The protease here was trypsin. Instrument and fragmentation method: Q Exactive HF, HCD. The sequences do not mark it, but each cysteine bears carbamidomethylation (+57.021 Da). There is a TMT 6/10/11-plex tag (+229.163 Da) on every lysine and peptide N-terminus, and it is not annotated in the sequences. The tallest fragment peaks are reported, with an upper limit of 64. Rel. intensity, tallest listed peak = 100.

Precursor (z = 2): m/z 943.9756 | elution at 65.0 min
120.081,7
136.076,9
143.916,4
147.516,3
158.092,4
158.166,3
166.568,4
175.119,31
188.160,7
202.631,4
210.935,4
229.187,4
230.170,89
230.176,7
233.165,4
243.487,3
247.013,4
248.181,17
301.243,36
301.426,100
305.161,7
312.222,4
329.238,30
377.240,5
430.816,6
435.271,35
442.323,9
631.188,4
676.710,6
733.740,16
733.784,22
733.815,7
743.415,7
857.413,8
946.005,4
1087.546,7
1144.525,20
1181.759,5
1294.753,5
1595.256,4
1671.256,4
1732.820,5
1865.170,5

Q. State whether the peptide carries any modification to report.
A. No.

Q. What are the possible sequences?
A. VIGEDGTEGYSDLFR
Est. probability: 99%

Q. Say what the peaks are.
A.
175.119	y(1)
435.271	y(3)
857.413	y(7)
1144.525	y(10)
329.238	b(1)
442.323	b(2)
743.415	b(5)
1087.546	b(9)
158.092	y(1)-17
305.161	y(2)-17
301.243	a(1)
120.081	imm F
136.076	imm Y
230.170	intact tag

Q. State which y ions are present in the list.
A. y1, y3, y7 and y10.